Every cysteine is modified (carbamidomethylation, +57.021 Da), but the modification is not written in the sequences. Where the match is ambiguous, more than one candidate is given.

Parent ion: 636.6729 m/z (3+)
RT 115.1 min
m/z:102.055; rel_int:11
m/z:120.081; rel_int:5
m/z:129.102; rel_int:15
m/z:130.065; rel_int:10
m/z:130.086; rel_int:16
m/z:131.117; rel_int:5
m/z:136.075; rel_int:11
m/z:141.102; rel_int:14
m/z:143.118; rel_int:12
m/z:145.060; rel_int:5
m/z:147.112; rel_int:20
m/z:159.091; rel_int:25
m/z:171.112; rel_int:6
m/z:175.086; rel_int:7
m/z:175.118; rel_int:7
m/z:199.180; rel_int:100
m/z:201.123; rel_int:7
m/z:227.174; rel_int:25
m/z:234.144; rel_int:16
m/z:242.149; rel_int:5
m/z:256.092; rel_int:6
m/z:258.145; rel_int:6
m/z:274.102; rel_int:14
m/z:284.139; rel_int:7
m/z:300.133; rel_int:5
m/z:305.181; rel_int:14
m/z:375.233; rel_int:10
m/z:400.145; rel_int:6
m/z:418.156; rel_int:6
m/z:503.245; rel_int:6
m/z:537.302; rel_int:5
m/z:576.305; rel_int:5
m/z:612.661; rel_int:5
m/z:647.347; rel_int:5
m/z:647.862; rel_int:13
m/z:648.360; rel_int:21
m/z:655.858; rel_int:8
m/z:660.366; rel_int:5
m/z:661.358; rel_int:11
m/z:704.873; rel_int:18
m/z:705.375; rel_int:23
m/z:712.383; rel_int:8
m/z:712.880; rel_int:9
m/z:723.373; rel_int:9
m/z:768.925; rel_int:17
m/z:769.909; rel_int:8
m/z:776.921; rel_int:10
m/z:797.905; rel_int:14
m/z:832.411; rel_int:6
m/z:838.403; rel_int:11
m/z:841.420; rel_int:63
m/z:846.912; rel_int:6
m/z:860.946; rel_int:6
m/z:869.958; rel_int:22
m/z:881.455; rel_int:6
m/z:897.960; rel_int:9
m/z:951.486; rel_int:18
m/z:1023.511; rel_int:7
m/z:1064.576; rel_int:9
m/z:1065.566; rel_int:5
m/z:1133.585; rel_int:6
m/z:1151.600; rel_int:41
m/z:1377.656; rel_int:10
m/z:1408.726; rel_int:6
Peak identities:
  147.112 y1 +K
  234.144 y2 +S
  305.181 y3 +A
  284.139 y5^2+ +FD
  723.373 y6 +R
  838.403 y7 +D
  951.486 y8 +I
  1064.576 y9 +L
  1151.600 y10 +S
  576.305 y10^2+
  661.358 y12^2+ +GI
  1408.726 y13 +S
  704.873 y13^2+
  797.905 y15^2+ +GE
  841.420 y16^2+ +S
  897.960 y17^2+ +L
  227.174 b2 +LL
  881.455 b17^2+
  129.102 y1-18
  130.086 y1-17
  1133.585 y10-18
  832.411 y16-18^2+
  199.180 a2
  143.118 internal GI-28
  145.060 internal SG
  171.112 internal GI
  201.123 internal LS
  256.092 internal SGE-18
  258.145 internal LSG
  274.102 internal SGE
  102.055 Imm-E
  120.081 Imm-F
  705.375 y13^2+ M+1
ID: LLSGESGISLIDRFDASK
Reliability: 99%
Modifications: none
Elemental formula: C83H138N22O29
Calculated monoisotopic mass: 1907.0000 Da
Precursor error: -1.6 ppm
Intensity explained: 65%
Bonds covered: 14 of 17

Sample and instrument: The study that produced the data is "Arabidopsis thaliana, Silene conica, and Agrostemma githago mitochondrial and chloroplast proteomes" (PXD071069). The study asks how loss of mitochondrial tRNA and ribosomal protein genes has reshaped the mitochondrial translation machinery, by comparing proteomes of purified mitochondria, purified chloroplasts and total leaf tissue across flowering plants with different mitochondrial gene content. Two biological replicates were taken per species and sample type. This subset holds the Arabidopsis thaliana purified chloroplast replicates. The digestion used trypsin. Tandem mass spectra were obtained on Q Exactive HF by means of HCD fragmentation.